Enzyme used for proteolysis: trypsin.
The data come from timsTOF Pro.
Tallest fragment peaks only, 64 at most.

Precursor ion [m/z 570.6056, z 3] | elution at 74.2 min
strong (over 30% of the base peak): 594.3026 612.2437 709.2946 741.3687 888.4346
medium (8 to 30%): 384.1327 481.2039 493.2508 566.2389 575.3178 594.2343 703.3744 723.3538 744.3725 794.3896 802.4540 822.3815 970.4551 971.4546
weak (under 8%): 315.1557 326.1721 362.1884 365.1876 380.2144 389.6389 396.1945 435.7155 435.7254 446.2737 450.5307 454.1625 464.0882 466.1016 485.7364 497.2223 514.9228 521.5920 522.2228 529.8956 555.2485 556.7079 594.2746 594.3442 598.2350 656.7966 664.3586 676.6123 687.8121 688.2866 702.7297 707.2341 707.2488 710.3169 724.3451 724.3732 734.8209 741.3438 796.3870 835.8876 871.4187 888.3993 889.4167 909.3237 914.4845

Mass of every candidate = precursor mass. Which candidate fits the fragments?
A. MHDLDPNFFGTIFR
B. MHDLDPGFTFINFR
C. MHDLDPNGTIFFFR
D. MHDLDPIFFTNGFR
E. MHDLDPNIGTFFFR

MHDLDPIFFTNGFR, choice D.

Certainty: 99%
Peak annotations: internal LDP (326.17); b3 (384.13); internal FFT (396.19); y7-H2O²⁺ (435.72); internal HDLD (481.20); y4 (493.25); b4 (497.22); b5-H2O (594.23); y5 (594.30); b5 (612.24); b6 (709.29); y6-H2O (723.35); y6-NH3 (724.35); y6 (741.37); a7 (794.39); b7 (822.38); y7 (888.43)